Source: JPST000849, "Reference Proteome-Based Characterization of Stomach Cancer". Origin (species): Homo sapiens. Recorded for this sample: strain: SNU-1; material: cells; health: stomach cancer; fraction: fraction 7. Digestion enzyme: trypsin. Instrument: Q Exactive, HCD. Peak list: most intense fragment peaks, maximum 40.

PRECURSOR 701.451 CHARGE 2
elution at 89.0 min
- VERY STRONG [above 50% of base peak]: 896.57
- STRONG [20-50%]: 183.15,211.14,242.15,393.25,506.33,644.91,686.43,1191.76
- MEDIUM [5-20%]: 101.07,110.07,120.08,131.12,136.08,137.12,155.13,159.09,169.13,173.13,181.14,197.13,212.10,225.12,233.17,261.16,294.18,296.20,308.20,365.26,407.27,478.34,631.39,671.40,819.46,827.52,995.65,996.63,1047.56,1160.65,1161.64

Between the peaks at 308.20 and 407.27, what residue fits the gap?
Observed difference: 99.07. Matching residue: valine (V). Residue mass: 99.07.

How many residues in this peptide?
13 residues long.

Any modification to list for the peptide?
Yes, as follows: a heavy SILAC label on R13.

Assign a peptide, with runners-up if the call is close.
LPPVVPLPPPTLR[Label:13C(6)] - firm

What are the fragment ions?
181.14 -> y1, 686.43 -> y6, 896.57 -> y8, 1191.76 -> y11, 644.91 -> y12^2, 211.14 -> b2, 308.20 -> b3, 407.27 -> b4, 506.33 -> b5, 183.15 -> a2, 478.34 -> a5, 169.13 -> internal PV-CO, 197.13 -> internal PV, 294.18 -> internal PPV, 296.20 -> internal PVV, 393.25 -> internal PPVV

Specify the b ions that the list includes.
b2, b3, b4 and b5.

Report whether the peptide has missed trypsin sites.
Zero.

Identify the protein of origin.
Unconventional myosin-XVIIIa (MYO18A, Q92614), residues 207 to 219.